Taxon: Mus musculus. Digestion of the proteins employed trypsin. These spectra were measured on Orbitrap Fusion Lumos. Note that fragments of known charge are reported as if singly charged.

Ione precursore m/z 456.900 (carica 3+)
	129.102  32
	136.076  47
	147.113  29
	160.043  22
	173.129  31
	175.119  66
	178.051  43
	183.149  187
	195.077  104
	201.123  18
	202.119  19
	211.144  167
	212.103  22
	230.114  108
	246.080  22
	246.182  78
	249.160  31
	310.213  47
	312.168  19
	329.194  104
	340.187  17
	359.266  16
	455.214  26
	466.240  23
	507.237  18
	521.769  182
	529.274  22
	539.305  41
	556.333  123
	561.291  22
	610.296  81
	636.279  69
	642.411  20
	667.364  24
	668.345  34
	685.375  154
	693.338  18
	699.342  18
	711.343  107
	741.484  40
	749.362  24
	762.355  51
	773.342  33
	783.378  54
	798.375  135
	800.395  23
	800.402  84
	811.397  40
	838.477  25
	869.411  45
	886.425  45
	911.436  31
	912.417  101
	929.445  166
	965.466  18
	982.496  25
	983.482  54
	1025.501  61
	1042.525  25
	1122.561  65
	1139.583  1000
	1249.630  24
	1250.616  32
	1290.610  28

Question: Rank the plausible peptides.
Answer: TQPLEDEARPGR - 0.99

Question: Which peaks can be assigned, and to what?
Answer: 1139.58 -> y10; 183.15 -> int. PL-28; 521.77 -> y9^2; 211.14 -> int. PL; 929.45 -> y8; 685.38 -> y6; 556.33 -> y5; 230.11 -> b2; 329.19 -> y3; 912.42 -> y8-17; 800.40 -> y7; 175.12 -> y1; 1122.56 -> y10-17; 1025.50 -> y9-17; 783.38 -> y7-17; 539.31 -> y5-17; 668.35 -> y6-17; 1250.62 -> y11-17; 911.44 -> y8-18; 455.21 -> int. PLED; 1042.53 -> y9; 667.36 -> y6-18; 1249.63 -> y11-18; 561.29 -> y10-18^2; 212.10 -> b2-18; 312.17 -> y3-17; 202.12 -> a2; 340.19 -> int. PLE

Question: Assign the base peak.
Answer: The peak at m/z 1139.583 comes from y10, that is, the last 10 residues (PLEDEARPGR), charge 1+.

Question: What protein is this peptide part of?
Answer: Scm polycomb group protein like 2 (Scml2, B1AVB3), residues 336 to 347.

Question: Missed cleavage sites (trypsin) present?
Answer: Zero missed sites.